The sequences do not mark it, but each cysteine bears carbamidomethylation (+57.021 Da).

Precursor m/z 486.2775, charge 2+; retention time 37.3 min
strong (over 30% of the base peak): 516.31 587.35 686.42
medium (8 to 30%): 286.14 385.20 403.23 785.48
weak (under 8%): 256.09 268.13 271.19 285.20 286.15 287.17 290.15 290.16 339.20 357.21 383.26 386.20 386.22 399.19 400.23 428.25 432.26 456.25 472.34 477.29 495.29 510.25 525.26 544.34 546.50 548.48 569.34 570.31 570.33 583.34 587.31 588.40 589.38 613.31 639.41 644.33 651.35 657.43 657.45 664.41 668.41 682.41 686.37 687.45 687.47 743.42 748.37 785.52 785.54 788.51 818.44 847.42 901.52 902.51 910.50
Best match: ADVVALLDR
Reliability: 99%
Could also be: none
Molecular formula: C42H74N12O14 | Monoisotopic mass: 970.5447 Da | Precursor mass error: -4.4 ppm | Backbone bonds with an ion: 6 of 8 | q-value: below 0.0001 | Source protein: TetR-family transcriptional regulator (CCNA_02161, A0A0H3C9Q1) | Protein positions: 203-211 | Species: Caulobacter vibrioides | Peptide ends: one end was not made by the enzyme | Stretches of unproven order: A1-D2, D8-R9
Fragment ions:
268.13: b3-H2O
286.14: b3
290.15: y2
357.21: a4
383.26: internal-VVAL
385.20: b4
386.20: y3-NH3
403.23: y3
428.25: a5
456.25: b5
516.31: y4
569.34: b6
570.33: y5-NH3
587.35: y5
664.41: b7-H2O
668.41: y6-H2O
682.41: b7
686.42: y6
785.48: y7

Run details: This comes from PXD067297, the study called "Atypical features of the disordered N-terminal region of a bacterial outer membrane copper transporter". The biological material was derived from Caulobacter vibrioides NA1000. Experimental condition: strain: NA1000; medium: PYE. Digestion of the proteins employed trypsin. Data acquired on timsTOF Pro.